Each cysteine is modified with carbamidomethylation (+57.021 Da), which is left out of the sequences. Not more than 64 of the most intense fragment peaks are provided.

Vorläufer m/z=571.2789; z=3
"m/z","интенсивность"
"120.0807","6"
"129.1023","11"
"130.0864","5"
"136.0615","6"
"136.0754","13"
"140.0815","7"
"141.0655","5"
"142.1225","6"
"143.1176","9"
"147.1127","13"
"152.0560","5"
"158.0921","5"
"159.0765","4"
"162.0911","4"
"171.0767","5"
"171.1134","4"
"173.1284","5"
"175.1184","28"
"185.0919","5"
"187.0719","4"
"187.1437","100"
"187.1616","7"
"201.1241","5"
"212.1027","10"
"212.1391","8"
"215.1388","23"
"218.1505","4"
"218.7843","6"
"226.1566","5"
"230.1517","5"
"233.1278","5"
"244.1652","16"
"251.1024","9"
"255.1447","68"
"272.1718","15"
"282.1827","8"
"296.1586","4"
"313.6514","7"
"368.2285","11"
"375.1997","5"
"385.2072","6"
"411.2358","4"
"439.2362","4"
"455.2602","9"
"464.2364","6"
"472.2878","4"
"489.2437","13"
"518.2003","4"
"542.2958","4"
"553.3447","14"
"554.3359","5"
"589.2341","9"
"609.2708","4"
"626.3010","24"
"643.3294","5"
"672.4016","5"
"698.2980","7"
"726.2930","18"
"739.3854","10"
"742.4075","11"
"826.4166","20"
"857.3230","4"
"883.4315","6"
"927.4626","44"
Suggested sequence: [Gln->pyro-Glu]-QDGPHAHMIVTSPNPK
Est. probability: 0.90
Mods: cyclisation to pyroglutamate on the N-terminus
Molecular formula: C74H114N22O23S
Monoisotopic mass: 1710.8148 Da
Cleavages seen: 9 of 15
From protein: 3-carboxymuconate cyclase (PROFUN_14606, A0A2P6MZC6)
Location: 153-168
Organism: Planoprotostelium fungivorum
Order not shown by the fragments: Q1-H5, V10-T11, P13-N14
Explained peaks:
y1 147.1127
y2 244.1652
y4 455.2602
y5 542.2958
y7 742.4075
b5 518.2003
b6 589.2341
b7 726.2930
b8 857.3230
y1-H2O 129.1023
y1-NH3 130.0864
y2-H2O 226.1566
a7 698.2980

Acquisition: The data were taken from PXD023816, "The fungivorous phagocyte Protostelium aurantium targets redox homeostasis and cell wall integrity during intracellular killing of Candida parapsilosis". Species in the dataset: Lodderomyces parapsilosis and Planoprotostelium fungivorum. Recorded for this sample: material: amoeba trophozoite cytoplasmic granules; medium: 2 mM phosphate buffer with Candida parapsilosis as food; extract: 2% acetic acid extract of membrane pellet, 10 kDa concentrated. The digesting enzyme was trypsin. Spectra were acquired on Q Exactive HF.